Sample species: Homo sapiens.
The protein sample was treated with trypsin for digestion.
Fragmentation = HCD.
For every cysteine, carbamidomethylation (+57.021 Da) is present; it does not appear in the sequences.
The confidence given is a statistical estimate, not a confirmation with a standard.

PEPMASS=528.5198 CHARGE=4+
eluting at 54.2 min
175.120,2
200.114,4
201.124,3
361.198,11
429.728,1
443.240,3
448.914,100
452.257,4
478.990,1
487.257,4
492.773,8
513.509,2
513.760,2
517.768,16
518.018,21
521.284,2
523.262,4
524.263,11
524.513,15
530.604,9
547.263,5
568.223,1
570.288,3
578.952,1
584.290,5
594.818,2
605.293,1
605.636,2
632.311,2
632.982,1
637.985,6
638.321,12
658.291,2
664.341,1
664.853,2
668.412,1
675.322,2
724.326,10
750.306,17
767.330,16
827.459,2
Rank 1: (carb)-RPPEEDFRRPLQGEWR
Conf.: 99%
Monoisotopic mass: 2110.0457 Da
Precursor error: +2.1 ppm
Intensity explained: 70%
From protein: RNA-binding protein 12B (RBM12B, Q8IXT5)
Peak identities: 175.12 (y1), 200.11 (b1), 361.20 (y2), 448.91 (y10^3), 487.26 (y11^3), 521.28 (y8^2), 523.26 (b4), 524.26 (precursor-17^4), 524.51 (precursor-17^4 13C), 547.26 (y4), 568.22 (internal-PPEED), 584.29 (b14^3), 605.29 (b9-17^2), 605.64 (y14^3), 637.99 (y15^3), 638.32 (y15^3 13C), 658.29 (y5-17), 675.32 (y5), 750.31 (b6-17), 767.33 (b6)